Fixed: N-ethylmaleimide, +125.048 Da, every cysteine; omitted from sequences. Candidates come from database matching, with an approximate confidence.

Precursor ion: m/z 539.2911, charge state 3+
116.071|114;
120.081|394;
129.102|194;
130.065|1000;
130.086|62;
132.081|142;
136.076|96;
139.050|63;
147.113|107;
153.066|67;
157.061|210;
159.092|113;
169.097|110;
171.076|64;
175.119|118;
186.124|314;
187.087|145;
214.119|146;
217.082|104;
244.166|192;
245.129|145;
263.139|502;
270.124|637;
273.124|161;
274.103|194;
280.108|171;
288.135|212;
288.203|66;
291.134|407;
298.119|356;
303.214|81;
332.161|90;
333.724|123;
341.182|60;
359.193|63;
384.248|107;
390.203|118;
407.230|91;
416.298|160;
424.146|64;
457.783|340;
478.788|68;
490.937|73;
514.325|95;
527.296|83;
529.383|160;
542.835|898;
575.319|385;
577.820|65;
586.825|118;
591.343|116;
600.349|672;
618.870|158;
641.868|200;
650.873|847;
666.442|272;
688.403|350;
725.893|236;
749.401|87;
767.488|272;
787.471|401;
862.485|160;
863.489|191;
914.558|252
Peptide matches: {"EWTDGLFTHILRK": "99%"}
PTMs: none
Formula: C75H114N20O20
Theoretical neutral mass: 1614.8518 Da
Intensity explained: 45%
Cleavages seen: 11 of 12
Order taken from the database: E1-W2
Peak identities:
y1: 147.113
y2: 303.214
y3: 416.298
y4: 529.383
y5: 666.442
y5 2+: 333.724
y6: 767.488
y6 2+: 384.248
y7: 914.558
y7 2+: 457.783
y8 2+: 514.325
y9 2+: 542.835
y10 2+: 600.349
y11 2+: 650.873
y1-H2O: 129.102
y1-NH3: 130.086
y10-H2O 2+: 591.343
y11-H2O 2+: 641.868
b2-H2O: 298.119
a2: 288.135
int(TD): 217.082
int(TDG): 274.103
imm(F): 120.081
imm(W): 159.092

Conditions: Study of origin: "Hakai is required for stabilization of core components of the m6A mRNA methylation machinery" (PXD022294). Origin (species): Drosophila melanogaster. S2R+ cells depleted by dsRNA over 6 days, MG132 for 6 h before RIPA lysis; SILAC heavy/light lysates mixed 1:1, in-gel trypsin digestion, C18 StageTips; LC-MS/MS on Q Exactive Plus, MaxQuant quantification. Recorded for this sample: strain: S2R+; material: cells; genotype: control knockdown (lacZ dsRNA). The digesting enzyme was trypsin. Tandem mass spectra were obtained on Q Exactive Plus by means of HCD fragmentation.